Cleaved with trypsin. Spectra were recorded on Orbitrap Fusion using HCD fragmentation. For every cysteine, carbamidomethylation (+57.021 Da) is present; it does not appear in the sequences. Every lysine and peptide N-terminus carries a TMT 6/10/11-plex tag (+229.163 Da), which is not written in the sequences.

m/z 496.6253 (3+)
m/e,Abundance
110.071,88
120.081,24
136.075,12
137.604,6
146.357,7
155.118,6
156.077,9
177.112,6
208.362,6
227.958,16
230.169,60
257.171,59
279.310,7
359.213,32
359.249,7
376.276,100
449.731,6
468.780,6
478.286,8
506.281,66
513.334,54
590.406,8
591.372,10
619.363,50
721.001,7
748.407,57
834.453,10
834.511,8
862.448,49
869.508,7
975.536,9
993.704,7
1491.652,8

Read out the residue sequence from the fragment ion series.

From precursor m/z 496.6253 and charge 3+, the neutral mass comes to 1486.854 Da.

y series, read from the C-terminus, beginning at water plus a proton (19.018):
y1 376.276: +357.258 = K(+229.16)
y2 513.334: +137.058 = H
y 869.508: +356.174 = an open gap
Spacing between the final y ion and MH+: 618.35 = an open gap

The b ions, taken from the N-terminus, build up from a proton (1.007):
b1 359.213: +358.206 = E with the terminal +229.16
b2 506.281: +147.068 = F
b3 619.363: +113.082 = L/I
b4 748.407: +129.044 = E
b5 862.448: +114.041 = N
b6 975.536: +113.088 = L/I
Taking water and the last b ion from MH+ leaves 494.31 = a gap that fits H + K(+229.16) (order open)

EFLENLHK is the matched peptide, and its calculated mass is 1486.855 Da. Note that the steps do not separate L from I.

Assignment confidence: 99%
Assignments: 376.276 y1 | 513.334 y2 | 257.171 y2++ | 869.508 y5 | 359.213 b1 | 506.281 b2 | 619.363 b3 | 748.407 b4 | 862.448 b5 | 975.536 b6 | 359.249 y1-NH3 | 478.286 a2 | 591.372 a3 | 834.453 a5 | 110.071 immonium H | 120.081 immonium F | 230.169 cleaved tag